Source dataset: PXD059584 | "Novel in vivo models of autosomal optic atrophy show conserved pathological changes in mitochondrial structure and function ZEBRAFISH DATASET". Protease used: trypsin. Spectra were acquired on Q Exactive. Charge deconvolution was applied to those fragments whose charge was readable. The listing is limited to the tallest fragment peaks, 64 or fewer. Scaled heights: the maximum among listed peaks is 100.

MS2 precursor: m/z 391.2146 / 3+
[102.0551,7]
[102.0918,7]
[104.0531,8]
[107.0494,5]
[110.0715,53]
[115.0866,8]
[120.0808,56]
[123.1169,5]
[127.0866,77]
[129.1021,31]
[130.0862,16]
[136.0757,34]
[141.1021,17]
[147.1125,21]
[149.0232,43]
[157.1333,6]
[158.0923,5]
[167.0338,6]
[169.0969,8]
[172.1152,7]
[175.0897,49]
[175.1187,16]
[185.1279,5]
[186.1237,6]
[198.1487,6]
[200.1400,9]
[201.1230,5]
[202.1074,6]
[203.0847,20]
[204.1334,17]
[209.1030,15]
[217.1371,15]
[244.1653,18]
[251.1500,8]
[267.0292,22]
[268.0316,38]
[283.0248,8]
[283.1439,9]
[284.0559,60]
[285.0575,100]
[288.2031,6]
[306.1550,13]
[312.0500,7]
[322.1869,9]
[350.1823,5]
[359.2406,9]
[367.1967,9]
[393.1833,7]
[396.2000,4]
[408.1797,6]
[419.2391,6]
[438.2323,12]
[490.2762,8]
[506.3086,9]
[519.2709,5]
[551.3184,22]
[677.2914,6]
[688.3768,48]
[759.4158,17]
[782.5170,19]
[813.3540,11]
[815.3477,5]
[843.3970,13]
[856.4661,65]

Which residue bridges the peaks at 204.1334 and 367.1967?
With a residue mass of 163.0633, tyrosine (Y) matches the gap of 163.0633.

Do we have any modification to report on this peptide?
The answer is no.

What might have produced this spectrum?
AMIPAHLAYGK
ID confidence: very high, 99%
Other possibilities: none

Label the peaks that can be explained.
104.0531 = Imm-M, 110.0715 = Imm-H, 129.1021 = y1-H2O, 130.0862 = y1-NH3, 136.0757 = Imm-Y, 147.1125 = y1, 175.0897 = a2, 186.1237 = y2-H2O, 203.0847 = b2, 204.1334 = y2, 306.1550 = internal PAH, 322.1869 = internal AHL, 367.1967 = y3, 419.2391 = internal IPAH, 438.2323 = y4, 490.2762 = internal PAHLA, 551.3184 = y5, 688.3768 = y6, 759.4158 = y7, 856.4661 = y8

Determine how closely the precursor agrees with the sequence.
Theory gives m/z 391.2146; the error is then 0.0 ppm.

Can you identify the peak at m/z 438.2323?
The peak at m/z 438.2323 comes from y4, that is, the last 4 residues (AYGK), charge 1+.

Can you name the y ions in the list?
y1, y2, y3, y4, y5, y6, y7 and y8.

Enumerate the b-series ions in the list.
b2.